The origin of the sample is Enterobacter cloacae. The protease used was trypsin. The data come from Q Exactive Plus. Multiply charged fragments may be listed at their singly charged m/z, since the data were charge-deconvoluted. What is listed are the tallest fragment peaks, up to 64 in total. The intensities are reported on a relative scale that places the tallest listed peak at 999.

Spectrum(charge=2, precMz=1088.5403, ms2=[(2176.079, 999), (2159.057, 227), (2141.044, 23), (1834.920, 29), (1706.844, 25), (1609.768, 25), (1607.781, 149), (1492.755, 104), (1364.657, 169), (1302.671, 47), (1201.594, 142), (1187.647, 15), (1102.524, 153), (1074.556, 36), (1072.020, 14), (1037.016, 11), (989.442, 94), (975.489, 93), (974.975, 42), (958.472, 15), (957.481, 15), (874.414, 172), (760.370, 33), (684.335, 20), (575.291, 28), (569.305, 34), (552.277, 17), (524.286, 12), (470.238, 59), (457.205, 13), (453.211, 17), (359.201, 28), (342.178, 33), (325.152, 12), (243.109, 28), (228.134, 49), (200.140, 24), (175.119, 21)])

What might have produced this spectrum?
NLNQVDKYVLDNGQGGTGQR - 0.99

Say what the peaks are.
175.12: y(1); 575.29: y(6); 760.37: y(8); 874.41: y(9); 989.44: y(10); 1102.52: y(11); 1201.59: y(12); 1364.66: y(13); 1492.76: y(14); 1607.78: y(15); 1706.84: y(16); 1834.92: y(17); 974.98: y(18)++; 228.13: b(2); 342.18: b(3); 470.24: b(4); 569.31: b(5); 684.34: b(6); 975.49: b(8); 1074.56: b(9); 1187.65: b(10); 1302.67: b(11); 325.15: b(3)-NH3; 453.21: b(4)-NH3; 552.28: b(5)-NH3; 957.48: b(8)-H2O; 958.47: b(8)-NH3; 200.14: a(2); 2176.08: parent; 243.11: internal-NQ; 457.21: internal-NQVD

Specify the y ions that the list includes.
y1, y6, y8, y9, y10, y11, y12, y13, y14, y15, y16, y17 and y18.

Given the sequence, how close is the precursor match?
Theoretical m/z = 1088.5407, thus error = -0.4 ppm.

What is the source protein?
Multifunctional fusion protein (trpCF, A0A7H8UGB3), residues 369 to 388.